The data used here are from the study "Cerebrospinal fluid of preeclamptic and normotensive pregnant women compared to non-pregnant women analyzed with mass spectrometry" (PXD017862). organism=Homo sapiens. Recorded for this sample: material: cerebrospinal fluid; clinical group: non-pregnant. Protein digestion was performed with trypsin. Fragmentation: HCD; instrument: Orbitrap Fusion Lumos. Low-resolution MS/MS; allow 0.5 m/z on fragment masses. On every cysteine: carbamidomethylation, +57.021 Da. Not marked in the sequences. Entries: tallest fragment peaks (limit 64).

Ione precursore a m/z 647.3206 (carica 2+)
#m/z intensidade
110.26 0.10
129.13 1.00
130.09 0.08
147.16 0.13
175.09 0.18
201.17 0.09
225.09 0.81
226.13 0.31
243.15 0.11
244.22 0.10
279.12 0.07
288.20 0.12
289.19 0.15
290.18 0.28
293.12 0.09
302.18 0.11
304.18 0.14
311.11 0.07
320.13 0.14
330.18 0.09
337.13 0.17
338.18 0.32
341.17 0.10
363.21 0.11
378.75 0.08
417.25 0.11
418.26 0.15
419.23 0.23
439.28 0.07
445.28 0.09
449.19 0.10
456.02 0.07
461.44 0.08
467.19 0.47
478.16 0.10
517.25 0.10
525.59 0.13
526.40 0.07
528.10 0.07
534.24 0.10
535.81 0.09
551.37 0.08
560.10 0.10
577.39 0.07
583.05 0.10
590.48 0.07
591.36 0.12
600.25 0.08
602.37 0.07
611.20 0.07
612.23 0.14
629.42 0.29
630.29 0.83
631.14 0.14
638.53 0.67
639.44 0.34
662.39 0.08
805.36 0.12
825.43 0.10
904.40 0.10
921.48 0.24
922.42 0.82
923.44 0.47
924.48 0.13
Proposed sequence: ENKPYALN(deam)SEK
Match probability: 98%
Mods: deamidation on N8 | Calculated mass: 1292.6248 Da | Error: +1.4 ppm | Share of listed intensity explained: 31% | Protein: Secretogranin-2 (SCG2, P13521) | Protein's organism: Homo sapiens | Precursor neutral mass: 1292.627 Da | Residues whose order the peaks leave open: N2-K3, S9-E10
Peak annotations: y1 +K (147.16); y3 +SE (363.21); y4 +N(deam) (478.16); y5 +L (591.36); y6 +A (662.39); y7 +Y (825.43); y8 +P (922.42); y10^2 +NK (583.05); y1-H2O (129.13); y8-H2O (904.40); parent-H2O^2 (638.53); y8+i (923.44)